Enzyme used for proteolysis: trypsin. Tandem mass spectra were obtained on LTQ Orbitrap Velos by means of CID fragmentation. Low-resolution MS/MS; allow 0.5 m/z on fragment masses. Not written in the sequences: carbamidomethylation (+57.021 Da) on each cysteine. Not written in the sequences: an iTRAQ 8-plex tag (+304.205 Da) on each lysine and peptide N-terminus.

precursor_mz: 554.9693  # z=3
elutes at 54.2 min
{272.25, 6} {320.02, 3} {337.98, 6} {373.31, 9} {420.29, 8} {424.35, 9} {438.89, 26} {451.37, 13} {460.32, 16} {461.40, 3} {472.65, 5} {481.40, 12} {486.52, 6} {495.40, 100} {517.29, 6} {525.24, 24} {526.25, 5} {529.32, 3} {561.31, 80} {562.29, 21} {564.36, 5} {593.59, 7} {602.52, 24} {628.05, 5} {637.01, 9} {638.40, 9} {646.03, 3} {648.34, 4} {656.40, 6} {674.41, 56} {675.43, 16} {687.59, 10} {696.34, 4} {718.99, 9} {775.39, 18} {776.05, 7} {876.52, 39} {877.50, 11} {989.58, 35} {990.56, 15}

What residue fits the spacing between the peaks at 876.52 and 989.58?
With a residue mass of 113.08, leucine or isoleucine (L/I) matches the gap of 113.06.

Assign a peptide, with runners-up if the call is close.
{"DIDNNLITSTPR": "99%"}

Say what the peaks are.
272.25 y2+; 373.31 y3+; 460.32 y4+; 561.31 y5+; 674.41 y6+; 337.98 y6++; 451.37 y8++; 420.29 b1+; 648.34 b3+; 876.52 b5+; 438.89 b5++; 989.58 b6+; 495.40 b6++; 602.52 b8++; 646.03 b9++; 696.34 b10++; 656.40 y6-H2O+; 486.52 b6-H2O++; 593.59 b8-H2O++; 637.01 b9-H2O++; 687.59 b10-H2O++; 461.40 y4+ isotope; 562.29 y5+ isotope; 675.43 y6+ isotope; 877.50 b5+ isotope; 990.56 b6+ isotope

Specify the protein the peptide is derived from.
CTD small phosphatase-like protein 2 (Ctdspl2, Q5XIK8, Rattus norvegicus), residues 77 to 88.

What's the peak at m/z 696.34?
The signal at m/z 696.34 is annotated b10++: the first 10 residues (DIDNNLITST), charge 2+.